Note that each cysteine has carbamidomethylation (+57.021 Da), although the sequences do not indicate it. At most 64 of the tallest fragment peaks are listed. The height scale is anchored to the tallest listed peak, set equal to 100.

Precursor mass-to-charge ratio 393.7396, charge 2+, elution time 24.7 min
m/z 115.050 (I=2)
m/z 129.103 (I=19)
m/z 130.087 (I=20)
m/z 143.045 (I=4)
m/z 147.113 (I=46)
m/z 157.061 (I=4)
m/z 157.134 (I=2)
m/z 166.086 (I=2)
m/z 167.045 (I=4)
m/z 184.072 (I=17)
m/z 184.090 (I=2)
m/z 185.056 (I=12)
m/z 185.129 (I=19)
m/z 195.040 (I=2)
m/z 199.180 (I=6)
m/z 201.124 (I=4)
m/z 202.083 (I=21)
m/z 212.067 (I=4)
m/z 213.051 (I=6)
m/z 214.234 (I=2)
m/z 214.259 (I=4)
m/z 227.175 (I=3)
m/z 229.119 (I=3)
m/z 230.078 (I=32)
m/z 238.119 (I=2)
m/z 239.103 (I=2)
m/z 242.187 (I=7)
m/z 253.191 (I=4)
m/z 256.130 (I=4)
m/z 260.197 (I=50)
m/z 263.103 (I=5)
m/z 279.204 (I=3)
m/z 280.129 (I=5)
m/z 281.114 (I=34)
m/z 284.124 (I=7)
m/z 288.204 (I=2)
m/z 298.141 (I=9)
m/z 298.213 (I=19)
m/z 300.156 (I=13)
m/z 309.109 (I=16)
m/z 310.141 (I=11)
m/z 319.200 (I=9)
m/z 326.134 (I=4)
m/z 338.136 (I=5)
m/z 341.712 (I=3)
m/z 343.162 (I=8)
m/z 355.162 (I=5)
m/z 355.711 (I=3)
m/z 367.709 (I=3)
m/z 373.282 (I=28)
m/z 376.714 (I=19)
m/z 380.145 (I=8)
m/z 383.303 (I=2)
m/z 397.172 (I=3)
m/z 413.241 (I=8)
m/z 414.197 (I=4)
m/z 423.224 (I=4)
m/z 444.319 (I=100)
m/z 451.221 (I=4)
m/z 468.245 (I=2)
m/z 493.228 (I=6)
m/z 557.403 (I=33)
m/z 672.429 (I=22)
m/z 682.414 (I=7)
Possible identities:
  NDIALIK (0.75)
  NDIALLK (0.20)
Fragment assignments (first sequence):
y1 147.113
y2 260.197
y3 373.282
y4 444.319
y5 557.403
y5++ 279.204
y6 672.429
b2 230.078
b3 343.162
b4 414.197
y1-H2O 129.103
y1-NH3 130.087
y2-H2O 242.187
b2-H2O 212.067
b2-NH3 213.051
b3-NH3 326.134
b4-NH3 397.172
a2 202.083
internal-IA-CO 157.134
internal-IA 185.129
internal-LI-CO 199.180
internal-DI-CO 201.124
internal-LI 227.175
internal-DI 229.119
internal-IAL 298.213
internal-DIA 300.156
internal-DIAL 413.241

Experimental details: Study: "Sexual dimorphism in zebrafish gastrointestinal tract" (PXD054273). Sample from Danio rerio. The sample: material: gastrointestinal tract. Proteins were subjected to digestion with trypsin. Instrument = Q Exactive HF; fragmentation = HCD.